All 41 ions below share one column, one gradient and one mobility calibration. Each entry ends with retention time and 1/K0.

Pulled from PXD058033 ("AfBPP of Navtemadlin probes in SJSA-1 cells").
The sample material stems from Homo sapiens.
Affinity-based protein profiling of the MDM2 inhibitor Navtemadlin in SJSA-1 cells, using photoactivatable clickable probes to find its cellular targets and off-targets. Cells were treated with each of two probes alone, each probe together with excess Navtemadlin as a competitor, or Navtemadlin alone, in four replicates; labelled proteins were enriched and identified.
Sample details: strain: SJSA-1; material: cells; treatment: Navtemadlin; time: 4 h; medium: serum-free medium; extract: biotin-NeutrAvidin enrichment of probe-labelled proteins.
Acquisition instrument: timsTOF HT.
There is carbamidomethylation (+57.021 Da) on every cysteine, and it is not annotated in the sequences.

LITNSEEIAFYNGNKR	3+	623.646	9.6	0.956
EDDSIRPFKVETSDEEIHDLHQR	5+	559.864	9.3	0.910
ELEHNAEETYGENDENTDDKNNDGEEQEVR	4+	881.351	5.4	0.990
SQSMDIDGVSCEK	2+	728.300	7.3	1.007
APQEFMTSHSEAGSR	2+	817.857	5.7	1.066
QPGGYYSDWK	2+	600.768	8.4	0.967
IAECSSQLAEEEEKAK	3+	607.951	6.2	0.910
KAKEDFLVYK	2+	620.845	7.6	0.963
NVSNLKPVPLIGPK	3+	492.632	9.7	0.897
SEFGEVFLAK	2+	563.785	14.3	0.917
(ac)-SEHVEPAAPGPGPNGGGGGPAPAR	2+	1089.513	6.6	1.197
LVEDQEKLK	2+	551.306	4.3	0.923
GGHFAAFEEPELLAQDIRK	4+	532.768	15.2	0.884
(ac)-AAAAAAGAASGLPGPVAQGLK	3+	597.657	15.6	0.911
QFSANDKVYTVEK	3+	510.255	7.0	0.857
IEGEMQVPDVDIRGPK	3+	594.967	11.9	0.896
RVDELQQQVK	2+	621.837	4.8	0.943
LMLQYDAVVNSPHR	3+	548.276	9.8	0.867
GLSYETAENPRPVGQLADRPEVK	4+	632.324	9.3	0.971
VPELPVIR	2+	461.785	12.5	0.870
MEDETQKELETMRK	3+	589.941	6.7	0.886
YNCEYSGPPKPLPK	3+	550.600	6.9	0.917
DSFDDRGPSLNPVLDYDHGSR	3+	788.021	12.1	0.934
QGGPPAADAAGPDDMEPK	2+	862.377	6.8	1.084
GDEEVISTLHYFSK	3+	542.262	14.4	0.908
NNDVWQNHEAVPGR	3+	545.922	7.2	0.912
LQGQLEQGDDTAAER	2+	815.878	5.4	1.061
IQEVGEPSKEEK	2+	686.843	3.6	0.987
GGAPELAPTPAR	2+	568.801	6.8	0.903
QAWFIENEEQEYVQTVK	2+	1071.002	16.0	1.243
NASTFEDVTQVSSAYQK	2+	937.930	11.4	1.138
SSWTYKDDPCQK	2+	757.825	5.6	1.029
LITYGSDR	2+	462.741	5.7	0.866
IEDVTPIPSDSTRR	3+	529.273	7.5	0.915
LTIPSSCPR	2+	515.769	7.5	0.883
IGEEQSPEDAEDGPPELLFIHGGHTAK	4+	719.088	14.0	0.943
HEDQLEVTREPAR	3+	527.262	4.8	0.863
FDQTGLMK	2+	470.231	7.8	0.862
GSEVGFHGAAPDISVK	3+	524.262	9.3	0.884
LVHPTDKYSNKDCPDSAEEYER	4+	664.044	5.6	0.958
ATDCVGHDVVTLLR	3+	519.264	12.5	0.863